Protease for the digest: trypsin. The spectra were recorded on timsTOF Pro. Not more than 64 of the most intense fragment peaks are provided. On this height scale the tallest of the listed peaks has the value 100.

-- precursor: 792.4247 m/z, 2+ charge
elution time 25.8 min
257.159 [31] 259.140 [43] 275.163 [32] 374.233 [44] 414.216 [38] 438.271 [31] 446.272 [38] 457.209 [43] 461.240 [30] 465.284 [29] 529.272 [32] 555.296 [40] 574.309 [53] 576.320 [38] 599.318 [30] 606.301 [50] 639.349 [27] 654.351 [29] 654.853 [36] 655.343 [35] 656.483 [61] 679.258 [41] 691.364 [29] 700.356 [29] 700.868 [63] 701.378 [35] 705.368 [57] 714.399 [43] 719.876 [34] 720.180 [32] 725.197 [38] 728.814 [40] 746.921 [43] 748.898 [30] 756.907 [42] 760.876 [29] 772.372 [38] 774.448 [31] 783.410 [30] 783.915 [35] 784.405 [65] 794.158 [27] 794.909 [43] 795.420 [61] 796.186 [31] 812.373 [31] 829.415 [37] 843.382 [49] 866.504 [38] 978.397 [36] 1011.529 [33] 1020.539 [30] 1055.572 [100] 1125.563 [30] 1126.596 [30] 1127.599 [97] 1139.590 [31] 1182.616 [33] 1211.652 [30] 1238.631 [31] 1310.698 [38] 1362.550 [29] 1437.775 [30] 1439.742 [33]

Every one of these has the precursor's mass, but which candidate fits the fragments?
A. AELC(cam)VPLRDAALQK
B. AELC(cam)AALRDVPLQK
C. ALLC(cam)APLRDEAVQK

C, sequence ALLC(cam)APLRDEAVQK. b and y ions matched in the spectrum: 5 for A, 3 for B and 8 for C.

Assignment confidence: 99%
Peak labels: 257.16: y_2-H2O, 374.23: y_3, 414.22: y_7-H2O++, 529.27: b_5, 555.30: y_10-NH3++, 574.31: y_5, 655.34: b_12++, 691.36: y_12-H2O++, 700.36: y_12++, 756.91: y_13++, 783.41: precursor-H2O++, 783.92: precursor-NH3++, 1055.57: y_9, 1126.60: y_10, 1139.59: b_10, 1437.78: b_13